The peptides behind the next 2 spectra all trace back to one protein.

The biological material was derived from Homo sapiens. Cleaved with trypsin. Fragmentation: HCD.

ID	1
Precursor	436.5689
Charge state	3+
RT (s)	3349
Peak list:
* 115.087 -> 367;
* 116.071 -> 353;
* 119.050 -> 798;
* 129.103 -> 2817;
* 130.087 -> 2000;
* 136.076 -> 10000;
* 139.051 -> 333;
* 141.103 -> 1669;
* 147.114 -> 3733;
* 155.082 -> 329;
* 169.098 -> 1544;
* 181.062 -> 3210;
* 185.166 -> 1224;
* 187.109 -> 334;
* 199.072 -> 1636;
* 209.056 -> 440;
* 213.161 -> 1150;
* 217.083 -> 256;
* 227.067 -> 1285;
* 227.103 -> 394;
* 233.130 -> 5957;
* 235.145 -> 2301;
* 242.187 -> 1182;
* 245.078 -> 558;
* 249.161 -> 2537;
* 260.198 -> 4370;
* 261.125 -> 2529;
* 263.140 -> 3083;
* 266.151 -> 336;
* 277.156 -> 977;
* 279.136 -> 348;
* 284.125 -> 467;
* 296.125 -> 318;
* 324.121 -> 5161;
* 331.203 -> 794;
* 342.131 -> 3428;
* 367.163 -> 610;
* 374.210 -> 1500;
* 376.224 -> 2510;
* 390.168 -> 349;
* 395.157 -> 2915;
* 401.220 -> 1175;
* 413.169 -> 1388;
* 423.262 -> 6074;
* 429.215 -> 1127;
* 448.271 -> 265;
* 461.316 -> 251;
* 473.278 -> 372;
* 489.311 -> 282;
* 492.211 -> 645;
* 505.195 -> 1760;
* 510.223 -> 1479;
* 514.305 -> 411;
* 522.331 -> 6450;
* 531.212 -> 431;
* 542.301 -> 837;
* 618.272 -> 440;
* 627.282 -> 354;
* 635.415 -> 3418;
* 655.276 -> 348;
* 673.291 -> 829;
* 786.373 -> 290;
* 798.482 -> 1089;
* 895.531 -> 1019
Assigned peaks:
y1 +K 147.114
y2 +L 260.198
y3 +Y 423.262
y4 +V 522.331
y5 +L 635.415
y6 +Y 798.482
y7 +P 895.531
y7^2+ 448.271
b2 +ED 245.078
b3 +P 342.131
b4 +A 413.169
b5 +P 510.223
b6 +Y 673.291
b7 +L 786.373
y1-H2O 129.103
y1-NH3 130.087
y2-H2O 242.187
b2-H2O 227.067
b3-H2O 324.121
b4-H2O 395.157
b5-H2O 492.211
b6-H2O 655.276
a2 217.083
int(PA-CO) 141.103
int(PA) 169.098
int(LV-CO) 185.166
int(LV) 213.161
int(PY-CO) 233.130
int(VY-CO) 235.145
int(YL-CO) 249.161
int(PY) 261.125
int(VY) 263.140
int(PAP) 266.151
int(YL) 277.156
int(DPA) 284.125
int(PYL) 374.210
int(YLV) 376.224
int(PAPY) 429.215
int(PYLV) 473.278
int(LVYL) 489.311
int(PAPYL) 542.301
Imm-Y 136.076
Suggested sequence: EDPAPYLVYLK - confident, 99%

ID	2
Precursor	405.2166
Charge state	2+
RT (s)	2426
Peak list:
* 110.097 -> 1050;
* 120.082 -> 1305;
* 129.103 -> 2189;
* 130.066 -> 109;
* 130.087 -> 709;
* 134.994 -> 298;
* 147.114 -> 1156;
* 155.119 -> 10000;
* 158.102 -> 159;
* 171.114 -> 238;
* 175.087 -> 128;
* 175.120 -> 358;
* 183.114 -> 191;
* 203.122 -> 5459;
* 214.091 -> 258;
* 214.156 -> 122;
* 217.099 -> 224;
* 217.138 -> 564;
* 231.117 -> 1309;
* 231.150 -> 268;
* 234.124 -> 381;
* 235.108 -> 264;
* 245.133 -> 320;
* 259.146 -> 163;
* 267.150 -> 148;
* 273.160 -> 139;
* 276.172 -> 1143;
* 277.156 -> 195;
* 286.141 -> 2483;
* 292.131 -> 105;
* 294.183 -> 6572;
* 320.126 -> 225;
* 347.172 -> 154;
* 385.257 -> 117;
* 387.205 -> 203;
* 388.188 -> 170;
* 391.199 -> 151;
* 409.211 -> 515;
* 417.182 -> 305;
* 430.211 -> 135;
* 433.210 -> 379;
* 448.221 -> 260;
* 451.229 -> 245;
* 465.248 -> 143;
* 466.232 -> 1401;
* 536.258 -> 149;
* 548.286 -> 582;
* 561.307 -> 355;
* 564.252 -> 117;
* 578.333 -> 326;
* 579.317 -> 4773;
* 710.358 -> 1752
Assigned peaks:
y1 +K 147.114
y2 +F 294.183
y3 +N(deam) 409.211
y4 +G 466.232
y5 +L 579.317
y6 +M 710.358
b2 +VM 231.117
y1-H2O 129.103
y1-NH3 130.087
y2-H2O 276.172
y2-NH3 277.156
y3-H2O 391.199
y4-H2O 448.221
y6-NH3^2+ 347.172
a2 203.122
int(LG) 171.114
int(ML-CO) 217.138
int(ML) 245.133
int(LGN(deam)) 286.141
int(GN(deam)F) 320.126
int(MLGN(deam)) 417.182
int(LGN(deam)F) 433.210
Imm-F 120.082
Suggested sequence: VMLGN(deam)FK - confident, 99%

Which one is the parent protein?
Probable inactive serine protease 37 (PRSS37, A4D1T9).

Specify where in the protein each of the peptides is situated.
EDPAPYLVYLK (24-34), VMLGNFK (63-69).

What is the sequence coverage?
8% coverage, from 18 of 235 residues.